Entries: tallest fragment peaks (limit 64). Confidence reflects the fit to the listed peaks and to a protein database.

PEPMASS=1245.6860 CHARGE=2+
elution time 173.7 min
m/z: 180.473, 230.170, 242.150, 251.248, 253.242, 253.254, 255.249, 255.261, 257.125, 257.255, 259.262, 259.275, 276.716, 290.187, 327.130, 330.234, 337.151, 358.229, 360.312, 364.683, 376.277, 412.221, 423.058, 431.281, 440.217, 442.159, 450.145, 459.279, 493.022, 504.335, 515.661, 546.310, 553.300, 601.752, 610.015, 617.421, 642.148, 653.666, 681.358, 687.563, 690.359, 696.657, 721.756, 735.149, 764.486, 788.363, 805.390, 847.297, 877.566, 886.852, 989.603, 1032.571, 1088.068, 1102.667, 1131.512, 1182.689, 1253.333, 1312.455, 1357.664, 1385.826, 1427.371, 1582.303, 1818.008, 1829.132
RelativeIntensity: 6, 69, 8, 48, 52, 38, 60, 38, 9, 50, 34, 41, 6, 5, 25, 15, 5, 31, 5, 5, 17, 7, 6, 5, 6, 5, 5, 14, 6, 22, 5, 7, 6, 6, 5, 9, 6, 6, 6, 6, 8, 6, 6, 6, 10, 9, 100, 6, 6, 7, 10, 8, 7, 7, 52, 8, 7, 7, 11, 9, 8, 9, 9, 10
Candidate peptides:
1) (+229.16)-QTSSGDPNDLIQQLFIQK(+229.16) (confidence 0.99)
Chemical formula: C104[13C]8H182N26[15N]2O35; Monoisotopic mass: 2489.3531 Da; Precursor error: +1.7 ppm; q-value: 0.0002; Source protein: ATP synthase-coupling factor 6, mitochondrial (MGAL_10B092373A, A0A8B6GBE6); Position in protein: 32-49; Neutral mass: 2489.357 Da; Order not fixed by the main ion series: S4-G5, P7-D9
Peak labels:
- 376.277: y1
- 504.335: y2
- 617.421: y3
- 764.486: y4
- 877.566: y5
- 358.229: b1
- 459.279: b2
- 546.310: b3
- 690.359: b5
- 805.390: b6
- 1131.512: b9
- 1357.664: b11
- 788.363: b6-17
- 330.234: a1
- 431.281: a2
- 327.130: DPN internal
- 440.217: PNDL internal
- 442.159: DPND internal
- 553.300: PNDLI internal
- 681.358: PNDLIQ internal
- 230.170: cleaved tag

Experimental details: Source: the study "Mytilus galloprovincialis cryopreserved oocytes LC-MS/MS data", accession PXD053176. Source organism: Mytilus galloprovincialis. Sample details: material: oocytes; multiplexed conditions: seawater control, DMSO 1.5 M, ethylene glycol 1.5 M, each cryoprotectant with flash freezing or monitored slow freezing; fraction: 6. Proteins were digested with trypsin. Instrument | LTQ Orbitrap Elite.